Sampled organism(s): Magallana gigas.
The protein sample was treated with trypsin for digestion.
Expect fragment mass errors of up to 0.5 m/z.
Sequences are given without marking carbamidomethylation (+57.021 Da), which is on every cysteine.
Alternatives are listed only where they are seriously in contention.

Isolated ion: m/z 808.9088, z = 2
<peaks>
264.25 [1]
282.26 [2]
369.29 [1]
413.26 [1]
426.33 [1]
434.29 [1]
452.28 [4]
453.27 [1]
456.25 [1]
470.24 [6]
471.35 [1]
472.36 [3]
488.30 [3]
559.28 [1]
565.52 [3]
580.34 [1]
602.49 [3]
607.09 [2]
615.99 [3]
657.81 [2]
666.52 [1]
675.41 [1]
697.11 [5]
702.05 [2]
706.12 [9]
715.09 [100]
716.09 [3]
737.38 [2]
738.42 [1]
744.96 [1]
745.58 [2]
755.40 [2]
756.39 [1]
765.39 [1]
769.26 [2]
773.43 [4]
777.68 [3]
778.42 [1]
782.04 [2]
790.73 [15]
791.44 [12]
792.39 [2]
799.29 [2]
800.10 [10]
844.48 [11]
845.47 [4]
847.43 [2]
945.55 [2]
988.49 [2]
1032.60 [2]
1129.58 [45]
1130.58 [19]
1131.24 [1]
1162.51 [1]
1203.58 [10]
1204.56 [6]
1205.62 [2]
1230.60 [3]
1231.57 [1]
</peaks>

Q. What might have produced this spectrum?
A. STPTTPSTPTSSPVTR
Match confidence: 0.99

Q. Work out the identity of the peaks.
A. 472.36 y4, 844.48 y8, 1129.58 y11, 565.52 y11^2, 1230.60 y12, 615.99 y12^2, 715.09 y14^2, 488.30 b5, 773.43 b8, 706.12 y14-H2O^2, 470.24 b5-H2O, 800.10 p-H2O^2, 471.35 b5-H2O M+1, 845.47 y8 M+1, 1130.58 y11 M+1, 1231.57 y12 M+1